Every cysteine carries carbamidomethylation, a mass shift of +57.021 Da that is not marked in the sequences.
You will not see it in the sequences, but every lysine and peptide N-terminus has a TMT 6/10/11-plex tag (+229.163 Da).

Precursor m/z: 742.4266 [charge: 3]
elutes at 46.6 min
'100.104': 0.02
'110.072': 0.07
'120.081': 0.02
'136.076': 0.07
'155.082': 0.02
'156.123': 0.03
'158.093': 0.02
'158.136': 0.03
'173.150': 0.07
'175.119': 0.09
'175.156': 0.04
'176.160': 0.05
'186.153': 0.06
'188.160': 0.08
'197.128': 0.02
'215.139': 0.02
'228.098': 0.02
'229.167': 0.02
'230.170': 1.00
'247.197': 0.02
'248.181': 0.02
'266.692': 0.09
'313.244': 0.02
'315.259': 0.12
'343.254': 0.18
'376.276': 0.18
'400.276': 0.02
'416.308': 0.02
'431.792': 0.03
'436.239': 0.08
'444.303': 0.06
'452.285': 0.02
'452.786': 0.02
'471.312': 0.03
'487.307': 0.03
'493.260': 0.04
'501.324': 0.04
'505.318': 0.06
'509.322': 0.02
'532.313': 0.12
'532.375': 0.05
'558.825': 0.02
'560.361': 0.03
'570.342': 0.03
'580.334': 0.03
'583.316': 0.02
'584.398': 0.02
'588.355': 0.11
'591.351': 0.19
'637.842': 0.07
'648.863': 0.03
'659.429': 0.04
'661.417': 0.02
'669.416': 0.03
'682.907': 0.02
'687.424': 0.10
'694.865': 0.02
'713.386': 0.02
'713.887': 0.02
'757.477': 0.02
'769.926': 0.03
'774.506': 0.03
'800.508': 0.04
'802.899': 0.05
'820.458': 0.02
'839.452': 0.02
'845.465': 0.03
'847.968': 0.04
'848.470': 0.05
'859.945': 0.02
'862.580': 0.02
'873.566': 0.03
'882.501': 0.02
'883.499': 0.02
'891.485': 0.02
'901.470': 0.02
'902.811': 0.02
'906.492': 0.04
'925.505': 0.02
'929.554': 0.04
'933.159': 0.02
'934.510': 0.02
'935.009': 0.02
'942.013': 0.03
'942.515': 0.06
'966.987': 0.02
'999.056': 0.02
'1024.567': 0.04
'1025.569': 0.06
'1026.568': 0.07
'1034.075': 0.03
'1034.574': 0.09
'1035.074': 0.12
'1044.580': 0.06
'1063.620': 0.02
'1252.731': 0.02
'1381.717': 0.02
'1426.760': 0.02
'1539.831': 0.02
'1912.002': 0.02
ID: LTGSVLEDTW[Dioxidation]KEK
Probability: 90%
Mods: dioxidation on W10; Calculated mass: 2224.2559 Da; Matched intensity: 55%; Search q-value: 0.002; From protein: Polyadenylate-binding protein-interacting protein 1 (Paip1, Q8VE62); Taxon: Mus musculus; Stretches of unproven order: T9-W10
Peak labels: 230.17 = whole tag; 315.26 = a1; 343.25 = b1; 376.28 = y1; 416.31 = a2; 431.79 = y3++; 444.30 = b2; 487.31 = y2-H2O; 501.32 = b3; 505.32 = y2; 532.31 = y4-NH3++; 560.36 = a4; 570.34 = b4-H2O; 588.36 = b4; 591.35 = y5++; 648.86 = y6++; 659.43 = a5; 669.42 = b5-H2O; 687.42 = b5; 713.39 = y7++; 713.89 = y7++ isotope; 769.93 = y8++; 800.51 = b6; 862.58 = y3; 891.49 = y11++; 925.51 = b12++; 929.55 = b7; 942.01 = y12++; 942.52 = y12++ isotope; 1026.57 = b8-H2O; 1044.58 = b8; 1063.62 = y4-NH3

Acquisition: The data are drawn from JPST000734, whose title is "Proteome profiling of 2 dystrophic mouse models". Origin (species): Mus musculus. Recorded for this sample: strain: C57BL/6 background; material: tibialis anterior muscle; health: mixed: healthy and Duchenne muscular dystrophy models; multiplexed genotypes: wild type, mdx, mdx52 (3 mice each); fraction: IEF fraction 68. For digestion, trypsin was used. Peptides were fragmented with HCD and the spectra were recorded on Q Exactive.